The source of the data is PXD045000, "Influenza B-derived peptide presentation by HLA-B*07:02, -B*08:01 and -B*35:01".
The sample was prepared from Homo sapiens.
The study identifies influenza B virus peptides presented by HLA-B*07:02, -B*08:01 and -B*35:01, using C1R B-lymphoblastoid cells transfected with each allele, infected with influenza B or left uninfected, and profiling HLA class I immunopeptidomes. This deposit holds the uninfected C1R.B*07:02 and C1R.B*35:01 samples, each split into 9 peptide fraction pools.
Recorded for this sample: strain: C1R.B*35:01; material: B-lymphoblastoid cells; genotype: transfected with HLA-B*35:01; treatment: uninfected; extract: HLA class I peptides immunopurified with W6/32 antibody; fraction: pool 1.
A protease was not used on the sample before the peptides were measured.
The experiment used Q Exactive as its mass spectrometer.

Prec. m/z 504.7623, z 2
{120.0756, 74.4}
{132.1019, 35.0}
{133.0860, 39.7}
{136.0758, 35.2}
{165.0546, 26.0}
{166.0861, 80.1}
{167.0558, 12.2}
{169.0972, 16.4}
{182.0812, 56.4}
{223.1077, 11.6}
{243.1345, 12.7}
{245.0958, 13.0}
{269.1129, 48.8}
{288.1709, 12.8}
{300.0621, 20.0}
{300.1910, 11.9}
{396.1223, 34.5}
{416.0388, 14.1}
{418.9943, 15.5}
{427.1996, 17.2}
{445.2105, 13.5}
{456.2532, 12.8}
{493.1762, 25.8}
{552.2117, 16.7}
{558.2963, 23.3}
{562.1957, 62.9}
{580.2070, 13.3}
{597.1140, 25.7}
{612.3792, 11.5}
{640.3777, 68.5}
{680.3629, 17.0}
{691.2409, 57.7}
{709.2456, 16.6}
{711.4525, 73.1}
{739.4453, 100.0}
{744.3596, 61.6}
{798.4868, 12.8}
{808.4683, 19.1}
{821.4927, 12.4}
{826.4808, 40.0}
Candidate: M[Oxidation]PSILADVF (prob. 99%)
Mods: oxidation on M1
Elemental formula: C46H73N9O14S
Calculated monoisotopic mass: 1007.4998 Da
Error: +10.2 ppm
Backbone bonds with an ion: 5 of 8
From protein: THO complex subunit 2 (THOC2, Q8NI27)
Location: 80-88
Taxon: Homo sapiens
Precursor neutral mass: 1007.510 Da
Order not fixed by the main ion series: M1-P2, S3-I4, A6-D7
What each peak is: 166.0861 y(1), 245.0958 b(2), 427.1996 b(4)-H2O, 445.2105 b(4), 558.2963 b(5), 680.3629 b(7)-CH4SO, 744.3596 b(7)
Likely co-fragmented peptide: DAIRLAVSY, charge 2, m/z 504.28; its peaks: 182.0812 y(1), 269.1129 y(2), 456.2532 b(4), 640.3777 b(6), 739.4453 b(7), 821.4927 y(7), 826.4808 b(8)